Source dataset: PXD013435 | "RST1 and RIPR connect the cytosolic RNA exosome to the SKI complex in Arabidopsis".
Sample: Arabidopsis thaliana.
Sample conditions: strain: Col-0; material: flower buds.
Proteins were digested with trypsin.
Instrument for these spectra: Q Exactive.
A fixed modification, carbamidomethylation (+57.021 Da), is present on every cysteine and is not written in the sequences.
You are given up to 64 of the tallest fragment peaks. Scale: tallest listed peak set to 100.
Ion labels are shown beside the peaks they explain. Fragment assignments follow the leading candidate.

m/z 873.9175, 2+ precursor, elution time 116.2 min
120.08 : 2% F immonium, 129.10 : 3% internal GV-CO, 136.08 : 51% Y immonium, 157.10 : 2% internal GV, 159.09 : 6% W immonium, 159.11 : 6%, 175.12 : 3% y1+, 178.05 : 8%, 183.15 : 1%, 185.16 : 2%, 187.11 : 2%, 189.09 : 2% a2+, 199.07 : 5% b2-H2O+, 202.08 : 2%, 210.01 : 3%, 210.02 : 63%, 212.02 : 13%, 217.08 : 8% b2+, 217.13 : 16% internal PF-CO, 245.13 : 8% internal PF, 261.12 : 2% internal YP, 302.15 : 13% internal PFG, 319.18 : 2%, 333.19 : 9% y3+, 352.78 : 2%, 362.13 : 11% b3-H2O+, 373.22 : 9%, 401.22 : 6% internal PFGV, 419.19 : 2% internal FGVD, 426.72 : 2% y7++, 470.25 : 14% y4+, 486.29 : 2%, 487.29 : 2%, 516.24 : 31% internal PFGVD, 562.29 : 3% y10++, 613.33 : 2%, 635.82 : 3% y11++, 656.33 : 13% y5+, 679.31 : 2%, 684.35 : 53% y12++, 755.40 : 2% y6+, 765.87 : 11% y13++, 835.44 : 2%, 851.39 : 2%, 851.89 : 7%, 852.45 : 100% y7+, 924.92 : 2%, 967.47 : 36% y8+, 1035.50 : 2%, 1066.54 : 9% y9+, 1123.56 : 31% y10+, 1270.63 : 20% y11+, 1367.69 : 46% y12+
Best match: DTYPFGVDPVWHGTR
Est. probability: 99%
Modified residues: none
Formula: C81H111N21O23
Theoretical neutral mass: 1745.8162 Da
Precursor mass error: +2.4 ppm
Intensity explained: 79%
Backbone bonds with an ion: 12 of 14
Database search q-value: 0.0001
Order not fixed by the main ion series: D1-T2, G13-T14